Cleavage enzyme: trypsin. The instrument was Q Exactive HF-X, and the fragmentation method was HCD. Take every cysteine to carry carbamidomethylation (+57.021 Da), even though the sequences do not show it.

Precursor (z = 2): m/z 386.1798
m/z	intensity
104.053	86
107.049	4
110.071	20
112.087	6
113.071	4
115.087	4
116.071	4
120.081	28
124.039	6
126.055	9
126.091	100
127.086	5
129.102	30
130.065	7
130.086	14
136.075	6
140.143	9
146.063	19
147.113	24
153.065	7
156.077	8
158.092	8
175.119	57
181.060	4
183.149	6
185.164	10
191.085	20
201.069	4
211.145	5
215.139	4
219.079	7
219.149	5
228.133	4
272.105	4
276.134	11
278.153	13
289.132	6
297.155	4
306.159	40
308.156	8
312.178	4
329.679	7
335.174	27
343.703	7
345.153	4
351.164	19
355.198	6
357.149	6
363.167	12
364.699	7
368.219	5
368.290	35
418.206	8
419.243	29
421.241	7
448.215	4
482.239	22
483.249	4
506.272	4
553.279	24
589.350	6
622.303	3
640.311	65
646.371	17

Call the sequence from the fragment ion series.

The precursor's neutral mass is 770.345 Da, given m/z 386.1798 and charge 2+.

y ladder, starting at 19.018 for water plus a proton, read from the C-terminus:
y1 147.113: +128.095 = K
y2 278.153: +131.040 = M
y3 335.174: +57.021 = G
y4 482.239: +147.065 = F
y5 553.279: +71.040 = A
y6 640.311: +87.032 = S
Mass difference, last y ion to MH+: 131.04 = M

Result: MSAFGMK, 770.346 Da (calculated).

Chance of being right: 99%
Ions assigned: 147.113 = y(1); 278.153 = y(2); 335.174 = y(3); 482.239 = y(4); 553.279 = y(5); 640.311 = y(6); 219.079 = b(2); 129.102 = y(1)-H2O; 130.086 = y(1)-NH3; 622.303 = y(6)-H2O; 201.069 = b(2)-H2O; 272.105 = b(3)-H2O; 191.085 = a(2); 276.134 = internal AFG; 363.167 = internal SAFG; 104.053 = imm(M); 120.081 = imm(F)